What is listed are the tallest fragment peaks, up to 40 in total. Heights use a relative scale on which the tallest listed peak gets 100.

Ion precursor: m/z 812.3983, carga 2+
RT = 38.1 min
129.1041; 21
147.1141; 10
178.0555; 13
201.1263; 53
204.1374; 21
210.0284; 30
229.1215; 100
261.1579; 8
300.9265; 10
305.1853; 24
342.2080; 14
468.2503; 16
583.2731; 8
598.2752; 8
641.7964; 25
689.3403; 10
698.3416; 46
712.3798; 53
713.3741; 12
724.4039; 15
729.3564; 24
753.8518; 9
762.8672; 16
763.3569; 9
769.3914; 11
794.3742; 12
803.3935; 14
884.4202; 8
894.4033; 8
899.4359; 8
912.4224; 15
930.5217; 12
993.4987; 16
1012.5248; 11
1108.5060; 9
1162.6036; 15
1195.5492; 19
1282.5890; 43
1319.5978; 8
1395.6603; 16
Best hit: VEISSDSH(cam)PFYTGK
Match probability: 0.75
Close rivals: none
Explained peaks: 129.10 is y1-H2O, 147.11 is y1, 201.13 is a2, 204.14 is y2, 229.12 is b2, 305.19 is y3, 342.21 is b3, 468.25 is y4, 598.28 is y10²⁺, 641.80 is y11²⁺, 689.34 is y12-H2O²⁺, 698.34 is y12²⁺, 712.38 is y6, 753.85 is y13-H2O²⁺, 762.87 is y13²⁺, 803.39 is prec-H2O²⁺, 884.42 is a8, 894.40 is b8-H2O, 912.42 is b8, 993.50 is y8, 1108.51 is y9, 1195.55 is y10, 1282.59 is y11, 1319.60 is b11, 1395.66 is y12

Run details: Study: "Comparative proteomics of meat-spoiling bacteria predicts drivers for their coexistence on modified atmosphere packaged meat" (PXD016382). Conditions of this sample: material: bacterial cells; medium: meat simulation medium; time: exponential growth phase. Enzyme: trypsin. The measurements used Q Exactive HF-X as the mass spectrometer and HCD for fragmentation.